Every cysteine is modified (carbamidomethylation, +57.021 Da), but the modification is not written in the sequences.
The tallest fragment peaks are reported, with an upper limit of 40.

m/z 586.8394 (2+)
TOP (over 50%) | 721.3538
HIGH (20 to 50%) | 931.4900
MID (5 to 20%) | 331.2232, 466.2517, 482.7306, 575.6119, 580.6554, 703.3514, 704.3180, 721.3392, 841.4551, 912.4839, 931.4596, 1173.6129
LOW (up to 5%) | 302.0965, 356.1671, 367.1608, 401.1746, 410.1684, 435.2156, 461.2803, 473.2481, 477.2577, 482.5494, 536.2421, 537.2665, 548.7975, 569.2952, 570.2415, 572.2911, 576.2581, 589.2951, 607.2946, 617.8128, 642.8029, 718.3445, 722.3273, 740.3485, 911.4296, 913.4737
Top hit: LKPIPSFNEK, high
Modified residues: none; Theoretical neutral mass: 1171.6601 Da; Precursor error: +3.5 ppm; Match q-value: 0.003; Species: Chryseobacterium nematophagum; Precursor neutral mass: 1171.664 Da; Residues whose order the peaks leave open: L1-K2, P3-I4, P5-S6, F7-K10
Peak annotations:
m/z 466.2517: y8(2+)
m/z 537.2665: y4
m/z 703.3514: y6-H2O
m/z 704.3180: y6-NH3
m/z 721.3538: y6
m/z 913.4737: y8-H2O
m/z 931.4900: y8

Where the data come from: The sample was obtained from Chryseobacterium nematophagum. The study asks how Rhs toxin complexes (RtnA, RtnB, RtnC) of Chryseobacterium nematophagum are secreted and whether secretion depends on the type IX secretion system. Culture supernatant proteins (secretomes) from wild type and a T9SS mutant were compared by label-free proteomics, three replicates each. Conditions of this sample: material: culture supernatant (secreted proteins); genotype: wild type; time: overnight culture; extract: TCA precipitation. The proteins had been digested by trypsin. Measurements were performed with timsTOF HT as the instrument.